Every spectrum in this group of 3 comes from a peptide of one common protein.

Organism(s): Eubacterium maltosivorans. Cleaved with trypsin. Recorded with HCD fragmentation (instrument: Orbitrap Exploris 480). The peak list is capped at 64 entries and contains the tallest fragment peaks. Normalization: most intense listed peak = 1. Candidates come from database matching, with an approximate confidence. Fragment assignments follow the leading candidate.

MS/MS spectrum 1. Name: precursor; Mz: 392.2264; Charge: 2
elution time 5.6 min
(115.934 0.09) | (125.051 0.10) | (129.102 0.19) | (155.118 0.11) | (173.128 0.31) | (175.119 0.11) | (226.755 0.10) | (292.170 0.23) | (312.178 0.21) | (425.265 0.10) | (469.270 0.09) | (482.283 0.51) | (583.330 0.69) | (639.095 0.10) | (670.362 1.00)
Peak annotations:
mz,ion
670.362,y6
583.330,y5
482.283,y4
173.128,a2
292.170,y5++
312.178,y2
175.119,y1
425.265,y3
Likeliest peptide: LSTGLHR (prob. 0.99)

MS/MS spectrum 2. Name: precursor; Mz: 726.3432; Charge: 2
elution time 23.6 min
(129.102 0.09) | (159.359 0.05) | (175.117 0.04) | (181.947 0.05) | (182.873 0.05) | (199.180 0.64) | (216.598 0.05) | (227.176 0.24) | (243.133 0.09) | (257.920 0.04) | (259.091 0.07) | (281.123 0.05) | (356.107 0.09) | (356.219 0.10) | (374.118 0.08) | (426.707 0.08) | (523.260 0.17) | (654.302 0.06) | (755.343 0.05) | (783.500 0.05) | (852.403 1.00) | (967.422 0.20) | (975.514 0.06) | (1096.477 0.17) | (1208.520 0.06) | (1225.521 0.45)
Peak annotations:
mz,ion
852.403,y7
199.180,a2
1225.521,y10
227.176,b2
967.422,y8
1096.477,y9
523.260,y4
356.219,b3
356.107,EED-H2O internal
243.133,IE internal
426.707,y7++
374.118,EED internal
259.091,EE internal
654.302,y5
755.343,y6
175.117,y1
Likeliest peptide: LIEEDPTMSFNR (prob. 0.99)

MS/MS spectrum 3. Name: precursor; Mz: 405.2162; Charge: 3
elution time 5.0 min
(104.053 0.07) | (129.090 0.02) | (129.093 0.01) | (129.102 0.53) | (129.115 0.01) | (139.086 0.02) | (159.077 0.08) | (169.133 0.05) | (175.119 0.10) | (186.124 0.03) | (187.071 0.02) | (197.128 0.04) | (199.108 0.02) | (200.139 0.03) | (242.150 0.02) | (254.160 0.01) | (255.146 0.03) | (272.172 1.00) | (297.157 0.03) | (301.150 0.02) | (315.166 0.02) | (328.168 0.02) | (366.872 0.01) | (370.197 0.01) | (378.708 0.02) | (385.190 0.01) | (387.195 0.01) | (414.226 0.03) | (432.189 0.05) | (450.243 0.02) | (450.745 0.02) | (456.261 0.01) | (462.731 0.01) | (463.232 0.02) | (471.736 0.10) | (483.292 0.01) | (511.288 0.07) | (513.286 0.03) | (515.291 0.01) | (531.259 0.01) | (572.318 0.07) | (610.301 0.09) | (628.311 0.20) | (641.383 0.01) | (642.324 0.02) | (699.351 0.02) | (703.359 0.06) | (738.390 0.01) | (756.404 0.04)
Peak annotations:
mz,ion
272.172,y2
628.311,PVMGKD internal
175.119,y1
471.736,b9++
159.077,a2
511.288,b5
104.053,immonium M
572.318,y5
703.359,y6
169.133,PV-CO internal
432.189,MGKD internal
197.128,PV internal
414.226,b8++
186.124,GK internal
513.286,PVMGK internal
297.157,b3-H2O
255.146,y2-NH3
200.139,AK internal
463.232,b9-NH3++
301.150,GKD internal
642.324,b6
328.168,PVM internal
699.351,b7
187.071,b2
450.745,y8++ isotope
450.243,y8++
315.166,b3
366.872,y10+++
129.115,immonium R
515.291,y4
462.731,b9-H2O++
483.292,a5
387.195,y3
254.160,y2-H2O
456.261,KPVM internal
385.190,PVMG internal
Likeliest peptide: DAKPVMGKDPR (prob. 0.99)

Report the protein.
Elongation factor G (fusA, A0A4P9CBN8).

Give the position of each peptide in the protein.
DAKPVMGKDPR (279-289), LSTGLHR (418-424), LIEEDPTMSFNR (425-436).

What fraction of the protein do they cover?
30/694 residues (4%).